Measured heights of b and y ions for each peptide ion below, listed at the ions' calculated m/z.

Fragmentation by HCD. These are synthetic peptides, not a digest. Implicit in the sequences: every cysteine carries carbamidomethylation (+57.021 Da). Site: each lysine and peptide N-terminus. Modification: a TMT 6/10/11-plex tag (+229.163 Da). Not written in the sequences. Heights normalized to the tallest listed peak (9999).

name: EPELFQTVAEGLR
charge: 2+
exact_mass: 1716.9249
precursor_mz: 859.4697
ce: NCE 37
mz_array: [175.119, 288.203, 345.224, 359.213, 456.266, 474.267, 545.304, 585.308, 644.373, 680.367, 698.392, 745.420, 845.461, 873.479, 973.519, 1020.547, 1074.567, 1133.631, 1173.635, 1244.672, 1262.674, 1359.727, 1373.715, 1430.736, 1543.821]
intensity_array: [2600, 200, 3798, 9999, 400, 400, 800, 2199, 700, 400, 2600, 1100, 1600, 1100, 1000, 1700, 900, 1700, 500, 500, 500, 8300, 400, 200, 400]
annotation: ["y1", "y2", "y3", "b1", "b2", "y4", "y5", "b3", "y6", "y12(2+)", "b4", "y7", "b5", "y8", "b6", "y9", "b7", "y10", "b8", "b9", "y11", "y12", "b10", "b11", "b12"]

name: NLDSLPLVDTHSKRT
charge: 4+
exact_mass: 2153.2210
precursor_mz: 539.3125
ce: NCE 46
mz_array: [276.167, 317.216, 344.213, 360.732, 429.261, 457.297, 479.785, 537.299, 572.324, 586.833, 643.375, 659.356, 691.901, 720.457, 772.440, 857.515, 958.563, 1073.590, 1172.658]
intensity_array: [200, 100, 4099, 200, 1200, 2600, 3899, 1200, 9999, 2099, 1600, 5600, 1600, 200, 700, 200, 200, 200, 100]
annotation: ["y2", "y3(2+)", "b1", "y4(2+)", "y5(2+)", "b2", "y6(2+)", "y7(2+)", "b3", "y8(2+)", "y9(2+)", "b4", "y10(2+)", "y4", "b5", "y5", "y6", "y7", "y8"]

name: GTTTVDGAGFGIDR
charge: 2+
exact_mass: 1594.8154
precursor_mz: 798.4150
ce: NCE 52
mz_array: [175.119, 287.192, 290.146, 368.193, 388.239, 403.230, 460.251, 489.287, 590.335, 607.320, 689.403, 792.400, 804.430, 861.452, 932.489, 989.510]
intensity_array: [9999, 3501, 900, 100, 2800, 200, 400, 2600, 3100, 200, 500, 900, 1400, 900, 200, 100]
annotation: ["y1", "b1", "y2", "y7(2+)", "b2", "y3", "y4", "b3", "b4", "y5", "b5", "y8", "b6", "b7", "b8", "b9"]

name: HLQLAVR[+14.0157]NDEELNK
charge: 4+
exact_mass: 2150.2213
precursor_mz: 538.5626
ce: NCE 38
mz_array: [184.118, 240.660, 245.663, 304.690, 361.232, 367.229, 376.276, 396.750, 430.921, 431.248, 473.935, 480.313, 490.319, 531.343, 603.403, 608.372, 630.841, 645.878, 680.375, 710.399, 715.894, 721.456, 732.445, 772.436, 774.920, 792.493, 831.462, 836.465, 861.488, 891.561]
intensity_array: [500, 300, 200, 4399, 1100, 6498, 4899, 500, 500, 600, 1100, 3798, 9999, 200, 2099, 2500, 200, 3401, 1000, 4399, 2300, 200, 400, 2400, 6401, 400, 300, 200, 200, 300]
annotation: ["b1(2+)", "b2(2+)", "y2(2+)", "b3(2+)", "b4(2+)", "b1", "y1", "b5(2+)", "b9(3+)", "y5(2+)", "b10(3+)", "b2", "y2", "b7(2+)", "y3", "b3", "y8(2+)", "b9(2+)", "y9(2+)", "b10(2+)", "y10(2+)", "b4", "y4", "y11(2+)", "b11(2+)", "b5", "b12(2+)", "y12(2+)", "y5", "b6"]

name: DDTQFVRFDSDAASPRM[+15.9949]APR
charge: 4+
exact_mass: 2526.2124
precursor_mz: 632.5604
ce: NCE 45
mz_array: [175.119, 272.172, 343.209, 345.197, 460.224, 486.756, 546.288, 561.272, 645.299, 677.335, 679.999, 689.330, 720.852, 778.365, 813.883, 836.399, 849.402, 892.918, 935.467]
intensity_array: [2400, 1300, 1700, 1500, 4099, 500, 800, 1800, 300, 3401, 500, 4399, 900, 9999, 1899, 1999, 800, 900, 800]
annotation: ["y1", "y2", "y3", "b1", "b2", "y9(2+)", "b7(2+)", "b3", "y12(2+)", "b9(2+)", "b16(3+)", "b4", "b10(2+)", "b11(2+)", "b12(2+)", "b5", "b13(2+)", "b14(2+)", "b6"]

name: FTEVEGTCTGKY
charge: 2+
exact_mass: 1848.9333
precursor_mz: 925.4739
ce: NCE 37
mz_array: [377.239, 478.286, 596.361, 607.329, 697.408, 706.397, 834.937, 835.440, 857.439, 892.461, 1015.508, 1144.551, 1243.619, 1372.662, 1473.709]
intensity_array: [5800, 3300, 4199, 9999, 2500, 7299, 2199, 7997, 3798, 3000, 8598, 3601, 3000, 2600, 3300]
annotation: ["b1", "b2", "y3", "b3", "y4", "b4", "b11(2+)", "b5", "y5", "b6", "y7", "y8", "y9", "y10", "y11"]

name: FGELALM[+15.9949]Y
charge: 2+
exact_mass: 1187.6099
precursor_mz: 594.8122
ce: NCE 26
mz_array: [182.081, 329.117, 442.201, 563.303, 676.387, 747.424, 860.508, 1007.543]
intensity_array: [600, 3401, 600, 2900, 2500, 9999, 8700, 1000]
annotation: ["y1", "y2", "y3", "b3", "b4", "b5", "b6", "b7"]

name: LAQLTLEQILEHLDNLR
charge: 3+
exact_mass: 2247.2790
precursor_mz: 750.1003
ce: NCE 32
mz_array: [175.119, 343.254, 384.212, 402.246, 414.291, 448.733, 505.275, 517.273, 542.350, 561.817, 625.846, 630.357, 655.434, 690.367, 746.910, 756.482, 767.416, 809.972, 866.514, 869.566, 896.458, 924.027, 981.049, 998.608, 1009.543, 1037.591, 1122.627, 1126.667, 1239.751, 1250.685, 1352.835, 1379.728, 1481.878]
intensity_array: [1305, 870, 4348, 3479, 870, 1305, 2610, 3044, 3044, 1305, 870, 4348, 3913, 870, 435, 7392, 8261, 1305, 870, 4348, 8261, 2174, 870, 5654, 9999, 870, 3479, 5654, 1739, 1739, 435, 1305, 1305]
annotation: ["y1", "b1", "y6(2+)", "y3", "b2", "y7(2+)", "y8(2+)", "y4", "b3", "y9(2+)", "y10(2+)", "y5", "b4", "y11(2+)", "y12(2+)", "b5", "y6", "b12(2+)", "b13(2+)", "b6", "y7", "b14(2+)", "b15(2+)", "b7", "y8", "b16(2+)", "y9", "b8", "b9", "y10", "b10", "y11", "b11"]

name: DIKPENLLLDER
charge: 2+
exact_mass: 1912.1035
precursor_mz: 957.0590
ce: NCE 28
mz_array: [175.119, 304.162, 345.197, 419.188, 458.281, 728.422, 747.968, 784.964, 805.482, 815.539, 870.003, 872.484, 1041.635, 1098.579, 1381.846, 1455.837, 1494.930, 1609.957, 1738.999]
intensity_array: [1500, 9999, 600, 500, 500, 600, 600, 9599, 700, 2500, 500, 900, 700, 1999, 400, 500, 300, 3601, 500]
annotation: ["y1", "y2", "b1", "y3", "b2", "y10(2+)", "b9(2+)", "y11(2+)", "b10(2+)", "b3", "b11(2+)", "y7", "b5", "y9", "b8", "y10", "b9", "b10", "b11"]

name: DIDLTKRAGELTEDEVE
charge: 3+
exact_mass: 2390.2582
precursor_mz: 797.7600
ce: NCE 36
mz_array: [148.060, 247.129, 345.197, 458.281, 572.853, 573.308, 650.903, 686.392, 714.932, 779.454, 787.440, 835.996, 886.520, 909.986, 951.041, 1008.554, 1024.042, 1073.076]
intensity_array: [6297, 4073, 4443, 1111, 741, 7034, 741, 1482, 370, 2222, 1482, 1111, 741, 1851, 1482, 9999, 741, 5556]
annotation: ["y1", "y2", "b1", "b2", "b6(2+)", "b3", "b7(2+)", "b4", "b9(2+)", "b10(2+)", "b5", "b11(2+)", "b12(2+)", "y14(2+)", "b13(2+)", "b14(2+)", "y16(2+)", "b15(2+)"]

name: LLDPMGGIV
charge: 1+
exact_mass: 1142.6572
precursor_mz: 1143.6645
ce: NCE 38
mz_array: [343.254, 456.338, 571.365, 573.307, 668.418, 799.459, 856.480, 913.501, 1026.586]
intensity_array: [4899, 2199, 9999, 300, 400, 300, 300, 600, 100]
annotation: ["b1", "b2", "b3", "y6", "b4", "b5", "b6", "b7", "b8"]

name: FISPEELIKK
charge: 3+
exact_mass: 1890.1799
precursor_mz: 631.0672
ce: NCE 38
mz_array: [367.270, 376.276, 377.239, 423.812, 480.355, 490.323, 544.876, 577.355, 609.397, 657.924, 701.440, 733.534, 757.982, 758.463, 803.450, 846.618, 932.493, 959.702, 1045.577, 1088.744, 1314.840, 1401.872]
intensity_array: [1400, 5097, 9101, 1999, 4699, 5698, 3000, 5898, 800, 9999, 9101, 3300, 6000, 5698, 1999, 1400, 2199, 600, 1300, 300, 1000, 400]
annotation: ["y2(2+)", "y1", "b1", "y3(2+)", "y4(2+)", "b2", "y5(2+)", "b3", "y6(2+)", "y7(2+)", "y8(2+)", "y2", "y9(2+)", "b9(2+)", "b5", "y3", "b6", "y4", "b7", "y5", "y7", "y8"]